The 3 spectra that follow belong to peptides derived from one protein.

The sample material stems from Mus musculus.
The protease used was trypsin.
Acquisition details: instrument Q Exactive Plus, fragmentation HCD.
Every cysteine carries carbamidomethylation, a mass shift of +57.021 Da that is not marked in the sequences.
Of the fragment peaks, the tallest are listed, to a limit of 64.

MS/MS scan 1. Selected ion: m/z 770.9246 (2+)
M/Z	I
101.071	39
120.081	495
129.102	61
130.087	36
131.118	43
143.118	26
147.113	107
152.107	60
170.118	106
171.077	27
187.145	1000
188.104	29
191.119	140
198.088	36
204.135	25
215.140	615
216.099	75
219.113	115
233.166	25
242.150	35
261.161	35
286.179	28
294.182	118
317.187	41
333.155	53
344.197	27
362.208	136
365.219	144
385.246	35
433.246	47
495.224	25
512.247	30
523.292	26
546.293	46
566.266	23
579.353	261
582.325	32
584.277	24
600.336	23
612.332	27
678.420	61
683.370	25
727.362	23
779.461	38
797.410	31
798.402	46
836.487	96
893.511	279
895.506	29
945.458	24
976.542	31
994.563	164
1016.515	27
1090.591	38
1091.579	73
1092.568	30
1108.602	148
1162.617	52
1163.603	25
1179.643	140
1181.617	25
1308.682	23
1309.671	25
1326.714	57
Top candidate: TLFANTGGTVK[hydroxyisobutyryl]AFK
Probability correct: 90%
Peak labels: 147.11 is y1; 294.18 is y2; 365.22 is y3; 579.35 is y4; 678.42 is y5; 779.46 is y6; 836.49 is y7; 893.51 is y8; 994.56 is y9; 1108.60 is y10; 1179.64 is y11; 1326.71 is y12; 215.14 is b2; 362.21 is b3; 433.25 is b4; 129.10 is y1-H2O; 130.09 is y1-NH3; 976.54 is y9-H2O; 1090.59 is y10-H2O; 1091.58 is y10-NH3; 546.29 is y10-NH3++; 1162.62 is y11-NH3; 1309.67 is y12-NH3; 344.20 is b3-H2O; 187.15 is a2; 188.10 is int. NT-CO; 191.12 is int. FA-CO; 198.09 is int. NT-H2O; 216.10 is int. NT; 219.11 is int. FA; 233.17 is int. LF-CO; 261.16 is int. LF; 286.18 is int. K[hydroxyisobutyryl]A; 333.16 is int. FAN; 385.25 is int. VK[hydroxyisobutyryl]A; 120.08 is imm(F)

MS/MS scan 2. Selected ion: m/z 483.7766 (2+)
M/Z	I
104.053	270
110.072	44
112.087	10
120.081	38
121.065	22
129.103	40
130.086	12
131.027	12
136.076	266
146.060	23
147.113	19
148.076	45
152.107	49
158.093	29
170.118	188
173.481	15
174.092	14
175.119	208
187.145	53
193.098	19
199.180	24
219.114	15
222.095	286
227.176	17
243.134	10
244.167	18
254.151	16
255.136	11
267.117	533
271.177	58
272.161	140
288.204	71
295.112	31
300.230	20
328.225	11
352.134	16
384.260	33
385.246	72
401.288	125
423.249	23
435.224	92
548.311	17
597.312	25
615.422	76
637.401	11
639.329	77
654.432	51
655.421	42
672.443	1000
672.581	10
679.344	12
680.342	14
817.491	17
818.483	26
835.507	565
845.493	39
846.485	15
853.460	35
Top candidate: MYGK[hydroxyisobutyryl]IIR
Probability correct: 90%
Peak labels: 175.12 is y1; 288.20 is y2; 401.29 is y3; 615.42 is y4; 672.44 is y5; 835.51 is y6; 295.11 is b2; 352.13 is b3; 158.09 is y1-NH3; 271.18 is y2-NH3; 384.26 is y3-NH3; 655.42 is y5-NH3; 818.48 is y6-NH3; 267.12 is a2; 199.18 is int. II-CO; 227.18 is int. II; 244.17 is int. GK[hydroxyisobutyryl]-CO; 272.16 is int. GK[hydroxyisobutyryl]; 300.23 is int. K[hydroxyisobutyryl]I-CO; 328.23 is int. K[hydroxyisobutyryl]I; 385.25 is int. GK[hydroxyisobutyryl]I; 435.22 is int. YGK[hydroxyisobutyryl]; 548.31 is int. YGK[hydroxyisobutyryl]I; 104.05 is imm(M); 112.09 is imm(R-NH3); 136.08 is imm(Y)

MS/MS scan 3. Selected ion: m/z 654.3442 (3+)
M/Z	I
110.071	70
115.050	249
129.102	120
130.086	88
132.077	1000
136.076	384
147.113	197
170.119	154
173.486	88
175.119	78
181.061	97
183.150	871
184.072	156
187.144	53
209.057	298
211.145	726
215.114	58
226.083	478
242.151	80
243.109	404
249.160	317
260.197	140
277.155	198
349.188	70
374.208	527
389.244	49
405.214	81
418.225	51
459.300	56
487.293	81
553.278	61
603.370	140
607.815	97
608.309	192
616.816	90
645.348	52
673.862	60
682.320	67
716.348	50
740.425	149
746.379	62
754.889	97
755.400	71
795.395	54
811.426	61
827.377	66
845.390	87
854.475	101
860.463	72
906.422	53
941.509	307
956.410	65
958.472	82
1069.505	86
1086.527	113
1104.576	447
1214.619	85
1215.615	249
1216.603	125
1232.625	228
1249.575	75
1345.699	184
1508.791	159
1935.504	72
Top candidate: NQPIYIQYSNHK[hydroxyisobutyryl]ELK
Probability correct: 90%
Peak labels: 147.11 is y1; 260.20 is y2; 389.24 is y3; 603.37 is y4; 740.43 is y5; 854.48 is y6; 941.51 is y7; 1104.58 is y8; 1232.63 is y9; 616.82 is y9++; 1345.70 is y10; 1508.79 is y11; 754.89 is y11++; 811.43 is y12++; 243.11 is b2; 129.10 is y1-H2O; 130.09 is y1-NH3; 1214.62 is y9-H2O; 1215.62 is y9-NH3; 607.82 is y9-H2O++; 608.31 is y9-NH3++; 746.38 is y11-NH3++; 226.08 is b2-NH3; 215.11 is a2; 183.15 is int. PI-CO; 211.15 is int. PI; 242.15 is int. IQ; 249.16 is int. IY-CO; 277.16 is int. IY; 374.21 is int. PIY; 405.21 is int. YIQ; 487.29 is int. PIYI; 553.28 is int. SNHK[hydroxyisobutyryl]; 110.07 is imm(H); 136.08 is imm(Y)

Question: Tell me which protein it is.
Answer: Polypyrimidine tract-binding protein 2 (Ptbp2, Q91Z31).

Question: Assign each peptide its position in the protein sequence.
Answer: NQPIYIQYSNHKELK (123-137), MYGKIIR (400-406), TLFANTGGTVKAFK (473-486).

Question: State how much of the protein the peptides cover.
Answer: Residues covered: 36; residues in the protein: 531; coverage: 7%.